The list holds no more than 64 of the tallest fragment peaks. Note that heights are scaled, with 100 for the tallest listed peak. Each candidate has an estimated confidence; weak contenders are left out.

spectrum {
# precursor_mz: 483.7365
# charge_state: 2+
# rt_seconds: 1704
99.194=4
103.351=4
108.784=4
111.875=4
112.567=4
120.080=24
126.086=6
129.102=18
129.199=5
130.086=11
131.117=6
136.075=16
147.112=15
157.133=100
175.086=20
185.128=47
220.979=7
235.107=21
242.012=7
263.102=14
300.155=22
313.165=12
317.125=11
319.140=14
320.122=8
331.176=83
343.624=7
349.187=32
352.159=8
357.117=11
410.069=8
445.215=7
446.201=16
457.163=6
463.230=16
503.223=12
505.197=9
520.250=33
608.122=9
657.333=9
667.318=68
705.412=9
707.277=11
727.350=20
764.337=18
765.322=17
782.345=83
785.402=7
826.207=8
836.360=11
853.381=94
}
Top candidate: IADFGNW(+15.99)K [good]
Formula: C45H63N11O13 | Calculated mass: 965.4607 Da | Bond coverage: 7 of 7 | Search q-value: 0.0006 | Species: Flavobacterium johnsoniae | Observed mass: 965.458 Da
What each peak is:
- F immonium, 120.080
- y1-H2O, 129.102
- y1-NH3, 130.086
- y1, 147.112
- a2, 157.133
- b2, 185.128
- int DF-CO, 235.107
- int DF, 263.102
- b3, 300.155
- int NW(+15.99), 317.125
- int FGN, 319.140
- int DFG, 320.122
- y2-H2O, 331.176
- y2, 349.187
- y3-H2O, 445.215
- y3-NH3, 446.201
- y3, 463.230
- y4-NH3, 503.223
- y4, 520.250
- y5, 667.318
- y6-H2O, 764.337
- y6-NH3, 765.322
- y6, 782.345
- y7-NH3, 836.360
- y7, 853.381

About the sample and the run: The sample analysed here came from Flavobacterium johnsoniae UW101. Sample details: strain: UW101; extract: SDS-PAGE gel bands, trypsin digest. Proteins were subjected to digestion with trypsin. The data come from Orbitrap Fusion Lumos.